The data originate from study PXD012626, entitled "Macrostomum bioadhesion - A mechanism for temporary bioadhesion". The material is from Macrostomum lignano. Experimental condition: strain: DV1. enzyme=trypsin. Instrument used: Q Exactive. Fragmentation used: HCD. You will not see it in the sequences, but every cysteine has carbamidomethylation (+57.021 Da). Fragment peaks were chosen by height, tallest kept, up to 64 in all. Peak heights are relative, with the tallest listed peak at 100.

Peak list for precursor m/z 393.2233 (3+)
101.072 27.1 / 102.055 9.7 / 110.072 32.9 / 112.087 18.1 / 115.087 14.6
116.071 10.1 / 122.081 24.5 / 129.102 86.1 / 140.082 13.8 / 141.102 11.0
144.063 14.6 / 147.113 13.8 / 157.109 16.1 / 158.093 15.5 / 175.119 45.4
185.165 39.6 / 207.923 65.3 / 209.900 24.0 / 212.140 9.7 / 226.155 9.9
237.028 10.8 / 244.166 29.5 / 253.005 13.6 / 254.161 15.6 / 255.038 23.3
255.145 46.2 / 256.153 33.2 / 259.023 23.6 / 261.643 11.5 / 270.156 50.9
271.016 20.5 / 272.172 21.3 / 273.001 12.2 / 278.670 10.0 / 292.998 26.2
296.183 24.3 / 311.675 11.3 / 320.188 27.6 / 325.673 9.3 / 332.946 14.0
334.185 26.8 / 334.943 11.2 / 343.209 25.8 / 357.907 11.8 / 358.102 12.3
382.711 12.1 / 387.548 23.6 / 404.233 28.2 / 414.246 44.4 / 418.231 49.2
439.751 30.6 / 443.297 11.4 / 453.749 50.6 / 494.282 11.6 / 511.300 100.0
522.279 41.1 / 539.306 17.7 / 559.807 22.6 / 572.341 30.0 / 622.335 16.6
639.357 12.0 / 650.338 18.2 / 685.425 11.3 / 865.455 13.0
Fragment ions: 101.07 immonium Q, 102.06 immonium E, 112.09 immonium R-NH3, 157.11 b(2)++, 158.09 y(1)-NH3+, 175.12 y(1)+, 254.16 y(2)-H2O+, 255.15 y(2)-NH3+, 256.15 y(5)++, 261.64 b(4)-NH3++, 270.16 b(4)++, 272.17 y(2)+, 296.18 b(2)-NH3+, 325.67 b(5)-NH3++, 334.19 b(5)++, 343.21 y(3)+, 382.71 b(6)++, 387.55 parent-NH3+++, 414.25 y(4)+, 418.23 b(7)++, 453.75 b(8)++, 511.30 y(5)+, 522.28 b(4)-NH3+, 539.31 b(4)+, 622.34 y(6)-NH3+, 639.36 y(6)+, 650.34 b(5)-NH3+, 865.46 y(8)+
Best match: RRPEQPAAPR, 99%
Mods: none
Chemical formula: C49H84N20O14
Theoretical neutral mass: 1176.6476 Da
Precursor mass error: +0.4 ppm
Matched intensity: 51%
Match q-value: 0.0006
Neutral mass: 1176.648 Da
Stretches of unproven order: P3-E4